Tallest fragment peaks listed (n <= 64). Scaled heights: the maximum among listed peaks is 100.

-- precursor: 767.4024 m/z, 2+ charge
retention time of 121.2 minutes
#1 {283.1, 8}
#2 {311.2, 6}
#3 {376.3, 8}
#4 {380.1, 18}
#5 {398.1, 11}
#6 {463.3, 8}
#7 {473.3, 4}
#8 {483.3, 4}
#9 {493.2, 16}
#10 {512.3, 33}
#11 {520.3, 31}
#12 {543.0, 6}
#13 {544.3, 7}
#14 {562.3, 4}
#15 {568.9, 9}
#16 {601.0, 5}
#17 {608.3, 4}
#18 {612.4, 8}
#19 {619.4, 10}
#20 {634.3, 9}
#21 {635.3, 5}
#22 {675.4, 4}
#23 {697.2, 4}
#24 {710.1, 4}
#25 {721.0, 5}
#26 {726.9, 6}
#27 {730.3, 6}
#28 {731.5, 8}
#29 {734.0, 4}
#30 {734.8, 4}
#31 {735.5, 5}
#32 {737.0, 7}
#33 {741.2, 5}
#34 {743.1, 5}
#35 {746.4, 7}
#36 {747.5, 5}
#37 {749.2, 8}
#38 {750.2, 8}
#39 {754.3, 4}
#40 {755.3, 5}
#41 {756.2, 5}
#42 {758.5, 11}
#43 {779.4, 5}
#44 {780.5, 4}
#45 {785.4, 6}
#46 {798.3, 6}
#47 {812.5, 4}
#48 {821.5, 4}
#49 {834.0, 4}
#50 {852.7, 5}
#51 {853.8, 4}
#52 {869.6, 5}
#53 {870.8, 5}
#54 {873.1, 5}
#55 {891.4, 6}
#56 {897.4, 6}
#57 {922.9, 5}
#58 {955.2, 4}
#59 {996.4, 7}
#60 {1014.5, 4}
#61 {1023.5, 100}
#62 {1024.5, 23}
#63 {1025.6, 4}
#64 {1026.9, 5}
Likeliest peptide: YFSLPFC[+57.0215]VGSK[+229.1629]
Match probability: 99%
Other contenders: nothing close
Molecular formula: C70[13C]4H109N14[15N]O18S
Theoretical neutral mass: 1532.7900 Da
Error: +0.1 ppm
Matched intensity: 60%
Bond coverage: 9 of 10
Taxon: Homo sapiens
Order not fixed by the main ion series: Y1-F2
Peaks accounted for:
- y7, 1023.5
- y7²⁺, 512.3
- y3, 520.3
- y7 isotope, 1024.5
- b3-H2O, 380.1
- b4-H2O, 493.2
- precursor-H2O²⁺, 758.5
- b3, 398.1
- y4, 619.4
- y8²⁺, 568.9
- a2, 283.1
- y9²⁺, 612.4
- y1, 376.3
- y2, 463.3
- b8-H2O, 996.4
- b2, 311.2
- b7-H2O, 897.4
- y5, 779.4
- b6, 755.3
- a4, 483.3
- b8, 1014.5
- b5, 608.3

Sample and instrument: The sample is from Homo sapiens. Conditions of this sample: strain: SH-SY5Y; material: cell lysate; extract: streptavidin enrichment of probe-labelled proteins. Proteins were proteolysed with trypsin. Fragment spectra were generated by CID and measured on Orbitrap Fusion Lumos. Low-resolution MS/MS; allow 0.5 m/z on fragment masses.